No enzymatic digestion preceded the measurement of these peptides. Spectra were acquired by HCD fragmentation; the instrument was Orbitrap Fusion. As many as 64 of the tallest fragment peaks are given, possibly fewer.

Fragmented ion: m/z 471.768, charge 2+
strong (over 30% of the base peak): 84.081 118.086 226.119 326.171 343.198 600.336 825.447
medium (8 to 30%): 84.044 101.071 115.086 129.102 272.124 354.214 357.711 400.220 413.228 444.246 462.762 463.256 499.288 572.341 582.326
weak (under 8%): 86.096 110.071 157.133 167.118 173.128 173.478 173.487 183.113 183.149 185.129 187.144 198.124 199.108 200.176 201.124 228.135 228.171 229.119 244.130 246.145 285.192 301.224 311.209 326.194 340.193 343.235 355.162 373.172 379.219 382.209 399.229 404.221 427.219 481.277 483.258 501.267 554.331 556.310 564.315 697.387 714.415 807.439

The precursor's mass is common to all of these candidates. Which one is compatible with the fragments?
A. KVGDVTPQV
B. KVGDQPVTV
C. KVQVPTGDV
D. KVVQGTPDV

Answer: A

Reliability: 99%
Ions assigned: 600.336 b6, 343.198 y3, 825.447 b8, 226.119 internal PQ, 118.086 y1, 326.171 y3-NH3, 84.081 imm(K-NH3), 413.228 b8++, 582.326 b6-H2O, 499.288 b5, 463.256 p-NH3++, 572.341 a6, 400.220 b4, 462.762 p-H2O++, 84.044 imm(Q-NH3), 101.071 imm(Q), 444.246 y4, 272.124 internal VGD, 373.172 internal GDVT, 229.119 y2-NH3, 228.135 y2-H2O, 697.387 b7, 198.124 internal PQ-CO, 382.209 b4-H2O, 246.145 y2, 183.113 internal VT-H2O, 200.176 a2, 201.124 internal VT, 228.171 b2, 481.277 b5-H2O, 199.108 internal TP, 340.193 b7-H2O++, 285.192 b3, 404.221 b8-H2O++, 173.128 internal VT-CO, 807.439 b8-H2O, 427.219 y4-NH3